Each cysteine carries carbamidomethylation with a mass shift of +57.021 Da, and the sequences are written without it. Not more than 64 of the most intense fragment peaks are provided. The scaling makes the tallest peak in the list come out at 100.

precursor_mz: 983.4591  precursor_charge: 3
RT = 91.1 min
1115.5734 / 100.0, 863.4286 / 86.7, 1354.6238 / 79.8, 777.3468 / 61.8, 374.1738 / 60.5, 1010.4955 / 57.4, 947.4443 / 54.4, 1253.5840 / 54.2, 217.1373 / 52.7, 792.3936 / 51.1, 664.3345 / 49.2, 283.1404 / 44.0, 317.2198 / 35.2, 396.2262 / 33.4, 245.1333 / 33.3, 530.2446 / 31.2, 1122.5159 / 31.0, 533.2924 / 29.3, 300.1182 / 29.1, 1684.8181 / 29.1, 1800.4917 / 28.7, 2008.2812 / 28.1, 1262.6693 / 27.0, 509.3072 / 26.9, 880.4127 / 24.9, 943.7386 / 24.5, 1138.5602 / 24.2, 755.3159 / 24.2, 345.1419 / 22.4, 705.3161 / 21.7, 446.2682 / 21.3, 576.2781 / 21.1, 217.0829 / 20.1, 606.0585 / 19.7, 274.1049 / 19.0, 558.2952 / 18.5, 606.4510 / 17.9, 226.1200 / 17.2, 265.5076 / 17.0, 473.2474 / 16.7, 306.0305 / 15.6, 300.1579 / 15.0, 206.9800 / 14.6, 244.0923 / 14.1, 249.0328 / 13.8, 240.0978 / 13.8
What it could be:
1) LMEVETGADAFTESITDQFAQMSEGLK	0.99
Formula: C126H198N30O47S2
Matched peaks: 217.0829 = internal ES, 217.1373 = a2+, 244.0923 = internal DQ, 245.1333 = b2+, 274.1049 = internal SEG, 300.1579 = internal EGL, 317.2198 = y3+, 345.1419 = internal TDQ, 374.1738 = b3+, 446.2682 = y4+, 473.2474 = b4+, 533.2924 = y5+, 664.3345 = y6+, 792.3936 = y7+, 863.4286 = y8+, 1010.4955 = y9+, 1138.5602 = y10+, 1253.5840 = y11+, 1354.6238 = y12+

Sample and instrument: The digest was prepared with trypsin. Peptides were fragmented with HCD.